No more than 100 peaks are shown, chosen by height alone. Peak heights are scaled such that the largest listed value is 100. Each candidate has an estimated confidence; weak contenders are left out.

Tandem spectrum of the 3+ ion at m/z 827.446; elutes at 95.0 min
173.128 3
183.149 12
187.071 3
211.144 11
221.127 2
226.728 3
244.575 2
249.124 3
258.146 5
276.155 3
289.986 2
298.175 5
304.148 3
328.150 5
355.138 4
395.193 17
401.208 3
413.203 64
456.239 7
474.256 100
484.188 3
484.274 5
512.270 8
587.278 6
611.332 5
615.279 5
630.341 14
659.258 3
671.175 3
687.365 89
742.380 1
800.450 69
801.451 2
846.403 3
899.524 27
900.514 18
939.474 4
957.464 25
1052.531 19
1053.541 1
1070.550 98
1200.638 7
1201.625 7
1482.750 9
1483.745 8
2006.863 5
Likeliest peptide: EGWELKDVLPLSDVVIGGVPTEK, confident, 99%
Modifications: none
Chemical formula: C113H182N26O36
Theoretical neutral mass: 2479.3210 Da
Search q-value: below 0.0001
Organism: Sordaria macrospora
Residues whose order the peaks leave open: E1-G2, W3-L5, K6-V8, P10-L11, S12-D13, G18-V19, P20-T21, E22-K23
Assignments: 183.15 int LP-CO; 187.07 b2; 211.14 int LP; 258.15 y2-H2O; 276.16 y2; 298.18 int PLS; 328.15 int PTE; 355.14 b3-H2O; 413.20 int PLSD; 456.24 y4-H2O; 474.26 y4; 484.19 b4-H2O; 512.27 int PLSDV; 587.28 a5; 615.28 b5; 630.34 y6; 687.37 y7; 800.45 y8; 801.45 y8 13C; 899.52 y9; 957.46 b8; 1052.53 b9-H2O; 1053.54 b9-H2O 13C; 1070.55 b9; 1200.64 y12; 1482.75 b13; 1483.75 b13 13C

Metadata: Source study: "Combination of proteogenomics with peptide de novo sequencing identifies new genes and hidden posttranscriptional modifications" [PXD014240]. Sample from Sordaria macrospora. The sample: strain: R19027 (wild type); genotype: wild type; genome: PRJNA391581; material: mycelium; time: 7 days; medium: BMM liquid medium; method: trypsin digestion, pH 8. The digesting enzyme was trypsin.